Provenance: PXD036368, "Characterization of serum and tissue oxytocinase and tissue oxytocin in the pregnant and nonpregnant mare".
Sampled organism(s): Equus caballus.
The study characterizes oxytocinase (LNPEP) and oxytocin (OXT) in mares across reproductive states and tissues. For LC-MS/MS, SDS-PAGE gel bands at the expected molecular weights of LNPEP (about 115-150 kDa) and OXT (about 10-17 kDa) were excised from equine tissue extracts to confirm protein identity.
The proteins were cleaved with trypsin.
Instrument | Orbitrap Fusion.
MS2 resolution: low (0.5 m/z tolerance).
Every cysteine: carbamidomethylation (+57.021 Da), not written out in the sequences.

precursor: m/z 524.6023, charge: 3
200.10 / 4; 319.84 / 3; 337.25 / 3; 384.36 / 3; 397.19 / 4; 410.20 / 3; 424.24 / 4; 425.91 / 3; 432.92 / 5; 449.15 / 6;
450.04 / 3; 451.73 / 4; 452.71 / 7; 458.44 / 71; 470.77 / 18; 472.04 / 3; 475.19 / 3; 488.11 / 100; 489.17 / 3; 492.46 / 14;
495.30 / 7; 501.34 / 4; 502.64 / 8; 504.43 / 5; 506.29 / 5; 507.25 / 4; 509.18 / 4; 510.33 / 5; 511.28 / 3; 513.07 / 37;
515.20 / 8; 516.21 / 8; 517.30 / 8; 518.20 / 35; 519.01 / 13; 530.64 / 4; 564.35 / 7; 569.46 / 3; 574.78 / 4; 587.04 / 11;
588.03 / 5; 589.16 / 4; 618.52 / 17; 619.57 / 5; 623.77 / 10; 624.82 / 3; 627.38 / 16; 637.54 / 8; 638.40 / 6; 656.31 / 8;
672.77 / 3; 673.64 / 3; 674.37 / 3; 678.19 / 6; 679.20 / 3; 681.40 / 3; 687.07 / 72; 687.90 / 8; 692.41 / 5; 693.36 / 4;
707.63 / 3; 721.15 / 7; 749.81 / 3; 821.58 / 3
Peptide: AQHSDNNIKELFR (near certain, 99%)
Modifications: none
Chemical formula: C67H106N22O22
Calculated monoisotopic mass: 1570.7852 Da
Backbone bonds with an ion: 5 of 12
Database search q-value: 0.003
Fragment assignments:
564.35 → y4
692.41 → y5
618.52 → y10++
687.07 → y11++
458.44 → y11+++
200.10 → b2
337.25 → b3
424.24 → b4